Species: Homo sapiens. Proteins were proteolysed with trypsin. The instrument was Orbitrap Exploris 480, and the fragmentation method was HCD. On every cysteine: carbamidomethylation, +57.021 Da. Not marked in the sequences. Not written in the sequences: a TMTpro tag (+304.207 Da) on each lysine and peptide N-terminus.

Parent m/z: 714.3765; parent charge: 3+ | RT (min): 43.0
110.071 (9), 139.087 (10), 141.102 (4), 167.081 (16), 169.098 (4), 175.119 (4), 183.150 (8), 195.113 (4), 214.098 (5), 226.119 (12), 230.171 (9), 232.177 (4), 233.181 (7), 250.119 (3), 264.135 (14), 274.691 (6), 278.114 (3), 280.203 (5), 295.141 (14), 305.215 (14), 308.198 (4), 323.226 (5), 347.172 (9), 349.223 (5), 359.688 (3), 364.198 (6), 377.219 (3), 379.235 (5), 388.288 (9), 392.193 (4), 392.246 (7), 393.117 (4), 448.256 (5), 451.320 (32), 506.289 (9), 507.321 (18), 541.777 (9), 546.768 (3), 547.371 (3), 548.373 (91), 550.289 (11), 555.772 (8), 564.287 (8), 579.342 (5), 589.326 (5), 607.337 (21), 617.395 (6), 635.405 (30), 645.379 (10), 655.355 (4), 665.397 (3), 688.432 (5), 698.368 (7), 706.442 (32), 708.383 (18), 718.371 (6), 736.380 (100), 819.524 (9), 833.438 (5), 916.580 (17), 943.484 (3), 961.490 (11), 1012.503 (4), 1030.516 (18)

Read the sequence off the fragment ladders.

Precursor m/z = 714.3765, charge = 3+, neutral mass = 2140.108 Da.

y series read C-terminus first; origin at water plus a proton (19.018):
y1 451.320: +432.302 = K(+304.21)
y2 548.373: +97.053 = P
y3 635.405: +87.032 = S
y4 706.442: +71.037 = A
y5 819.524: +113.082 = L/I
y6 916.580: +97.056 = P
Interval from the last y ion to the full peptide (MH+): 1224.53 = residues not identified by this step

b ions in order from the N-terminus, measured from a proton (1.007):
b1 392.246: +391.239 = S with the terminal +304.21
b2 506.289: +114.043 = N
b3 607.337: +101.048 = T
b4 736.380: +129.043 = E
b5 833.438: +97.058 = P
b6 961.490: +128.052 = Q

From b 961.490, y 916.580 and the neutral mass: 264.05 = residues not identified by this step

The steps fix SNTEPQ{264.05}PLASPK, where a mass stands for residues that they leave open. Mass does not tell L from I, so L stands for either.

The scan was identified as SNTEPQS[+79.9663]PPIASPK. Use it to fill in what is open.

264.05 Da is S[+79.9663]P, whose residues add up to 264.051.
The whole peptide comes to 2140.106 Da, against 2140.108 measured.

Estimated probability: 99%
Peaks accounted for:
int. PP 195.113
int. PQ 226.119
y2^2 274.691
intact tag 305.215
int. PPI 308.198
int. PPIA 379.235
b1 392.246
int. PQS[+79.9663] 393.117
y1 451.320
b2 506.289
y7^2 507.321
y2 548.373
a3 579.342
b3-H2O 589.326
b3 607.337
y3-H2O 617.395
y3 635.405
y4-H2O 688.432
y4 706.442
a4 708.383
b4-H2O 718.371
b4 736.380
y5 819.524
b5 833.438
y6 916.580
b6-H2O 943.484
b6 961.490
b7-H3PO4 1030.516